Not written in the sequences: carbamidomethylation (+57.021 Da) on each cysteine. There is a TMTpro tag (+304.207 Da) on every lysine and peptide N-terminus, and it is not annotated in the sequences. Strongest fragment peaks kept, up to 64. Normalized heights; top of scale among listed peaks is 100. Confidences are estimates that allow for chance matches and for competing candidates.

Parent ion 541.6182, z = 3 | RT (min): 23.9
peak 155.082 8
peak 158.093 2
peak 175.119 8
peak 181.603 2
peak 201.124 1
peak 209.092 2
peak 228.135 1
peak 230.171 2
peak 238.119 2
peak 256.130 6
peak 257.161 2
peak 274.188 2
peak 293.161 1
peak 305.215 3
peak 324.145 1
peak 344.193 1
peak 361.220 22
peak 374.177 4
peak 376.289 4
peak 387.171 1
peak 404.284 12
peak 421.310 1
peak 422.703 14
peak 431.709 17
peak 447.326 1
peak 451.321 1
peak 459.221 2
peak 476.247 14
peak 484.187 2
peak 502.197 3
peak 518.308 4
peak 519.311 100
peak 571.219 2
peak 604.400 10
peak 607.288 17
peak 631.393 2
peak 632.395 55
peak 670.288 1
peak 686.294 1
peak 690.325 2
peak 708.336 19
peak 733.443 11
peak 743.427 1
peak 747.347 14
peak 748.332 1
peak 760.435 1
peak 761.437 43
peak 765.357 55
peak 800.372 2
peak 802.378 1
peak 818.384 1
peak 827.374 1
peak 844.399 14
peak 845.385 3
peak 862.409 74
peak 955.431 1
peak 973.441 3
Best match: VDLEPGTMDSVR
Estimated probability: 99%
Also possible: none close
Modified residues: only the fixed ones; Molecular formula: C62[13C]7H116N16[15N]2O24S; Backbone bonds with an ion: 11 of 11; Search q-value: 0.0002; Measured neutral mass: 1621.833 Da; Residues the ladder does not order: none
Identified fragments:
peak 155.082 8 internal PG
peak 158.093 2 y1-NH3+
peak 175.119 8 y1+
peak 181.603 2 n/a
peak 201.124 1 n/a
peak 209.092 2 n/a
peak 228.135 1 n/a
peak 230.171 2 n/a
peak 238.119 2 internal PGT-H2O
peak 256.130 6 internal PGT
peak 257.161 2 y2-NH3+
peak 274.188 2 y2+
peak 293.161 1 n/a
peak 305.215 3 tag ion
peak 324.145 1 n/a
peak 344.193 1 y3-NH3+
peak 361.220 22 y3+
peak 374.177 4 y7-H2O++
peak 376.289 4 a1+
peak 387.171 1 internal PGTM
peak 404.284 12 b1+
peak 421.310 1 n/a
peak 422.703 14 y8-H2O++
peak 431.709 17 y8++
peak 447.326 1 n/a
peak 451.321 1 n/a
peak 459.221 2 y4-NH3+
peak 476.247 14 y4+
peak 484.187 2 n/a
peak 502.197 3 internal PGTMD
peak 518.308 4 n/a
peak 519.311 100 b2+
peak 571.219 2 n/a
peak 604.400 10 a3+
peak 607.288 17 y5+
peak 631.393 2 n/a
peak 632.395 55 b3+
peak 670.288 1 n/a
peak 686.294 1 n/a
peak 690.325 2 y6-H2O+
peak 708.336 19 y6+
peak 733.443 11 a4+
peak 743.427 1 b4-H2O+
peak 747.347 14 y7-H2O+
peak 748.332 1 y7-NH3+
peak 760.435 1 n/a
peak 761.437 43 b4+
peak 765.357 55 y7+
peak 800.372 2 n/a
peak 802.378 1 n/a
peak 818.384 1 n/a
peak 827.374 1 n/a
peak 844.399 14 y8-H2O+
peak 845.385 3 y8-NH3+
peak 862.409 74 y8+
peak 955.431 1 n/a
peak 973.441 3 y9-H2O+

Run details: Species of origin: Mus musculus. The study develops a luminescence-based high-throughput assay for GLUT4 translocation and identifies a small-molecule insulin sensitizer that acts through Unc119 proteins, independently of PPAR. Proteomics samples were TMTpro 16-plex labelled, pooled and fractionated, so each run holds a mix of conditions. Sample details: multiplex: pooled TMTpro-16plex channels of mixed experimental conditions. The digesting enzyme was trypsin. Data were collected with HCD fragmentation on Orbitrap Eclipse.